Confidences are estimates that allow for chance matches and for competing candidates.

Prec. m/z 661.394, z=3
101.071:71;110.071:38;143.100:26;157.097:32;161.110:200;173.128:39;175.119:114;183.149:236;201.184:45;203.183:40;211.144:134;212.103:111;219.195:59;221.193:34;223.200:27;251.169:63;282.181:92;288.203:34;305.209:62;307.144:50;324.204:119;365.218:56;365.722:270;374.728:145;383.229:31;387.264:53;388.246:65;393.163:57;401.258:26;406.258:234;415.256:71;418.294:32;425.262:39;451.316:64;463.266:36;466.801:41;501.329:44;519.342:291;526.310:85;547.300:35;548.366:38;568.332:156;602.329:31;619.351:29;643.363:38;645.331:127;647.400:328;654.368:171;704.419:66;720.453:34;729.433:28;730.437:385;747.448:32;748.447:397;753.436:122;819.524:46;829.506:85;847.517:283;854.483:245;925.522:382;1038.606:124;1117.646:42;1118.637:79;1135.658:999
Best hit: (+304.21)-TIQTVPLATVQTHLR, 0.99
Molecular formula: C81[13C]7H152N25[15N]O25; Calculated monoisotopic mass: 1981.1627 Da; Intensity explained: 71%; Backbone bonds with an ion: 14 of 14; Protein: PDZ domain-containing protein (PTTT1_LOCUS23569, A0A8J9X508); Residues: 265-279; Observed mass: 1981.160 Da; Residues the ladder does not order: none
Ion assignments:
imm Q: 101.071
imm H: 110.071
y1: 175.119
internal-PL-CO: 183.149
internal-PL: 211.144
internal-PLA: 282.181
y2: 288.203
internal-PLAT: 383.229
b1: 406.258
y3: 425.262
y8^2+: 463.266
b2-H2O: 501.329
b2: 519.342
y4: 526.310
y10^2+: 568.332
b3: 647.400
y5: 654.368
a4: 720.453
b4-H2O: 730.437
b4: 748.447
y6: 753.436
a5: 819.524
b5-H2O: 829.506
b5: 847.517
y7: 854.483
y8: 925.522
y9: 1038.606
y10-H2O: 1117.646
y10-NH3: 1118.637
y10: 1135.658

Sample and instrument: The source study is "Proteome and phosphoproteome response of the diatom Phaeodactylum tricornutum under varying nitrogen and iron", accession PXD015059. Taxonomy: Phaeodactylum tricornutum. Conditions of this sample: material: cells. Digested with trypsin. The measurements were made on LTQ Orbitrap Velos.